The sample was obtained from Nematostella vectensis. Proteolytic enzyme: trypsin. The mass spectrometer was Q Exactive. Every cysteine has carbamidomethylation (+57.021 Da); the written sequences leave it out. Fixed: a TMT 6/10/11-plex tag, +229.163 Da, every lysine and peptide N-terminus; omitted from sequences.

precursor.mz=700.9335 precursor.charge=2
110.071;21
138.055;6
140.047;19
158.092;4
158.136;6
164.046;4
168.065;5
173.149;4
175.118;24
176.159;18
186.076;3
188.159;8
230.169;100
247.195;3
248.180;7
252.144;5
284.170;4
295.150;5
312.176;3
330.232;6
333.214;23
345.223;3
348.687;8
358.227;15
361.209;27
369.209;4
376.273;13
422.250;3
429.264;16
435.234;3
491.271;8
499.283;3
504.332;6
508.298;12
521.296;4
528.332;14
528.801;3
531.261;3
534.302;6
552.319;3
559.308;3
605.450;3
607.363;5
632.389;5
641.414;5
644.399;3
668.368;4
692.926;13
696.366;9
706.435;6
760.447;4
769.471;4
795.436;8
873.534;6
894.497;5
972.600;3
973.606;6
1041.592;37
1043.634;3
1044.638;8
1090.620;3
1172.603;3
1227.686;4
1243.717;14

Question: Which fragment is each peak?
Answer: 230.169 [tag ion]; 429.264 [b2]; 358.227 [b1]; 528.332 [b3]; 376.273 [y1]; 330.232 [a1]; 873.534 [y5]; 504.332 [y2]; 632.389 [y3]; 641.414 [b4]; 760.447 [y4]; 769.471 [b5]; 1043.634 [y7]; 972.600 [y6]

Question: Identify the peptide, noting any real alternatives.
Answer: QAVLQQQK
Chance of being right: 0.99

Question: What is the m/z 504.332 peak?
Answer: m/z 504.332 is due to y2, that is, the last 2 residues (QK), charge 1+.

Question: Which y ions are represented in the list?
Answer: y1, y2, y3, y4, y5, y6 and y7.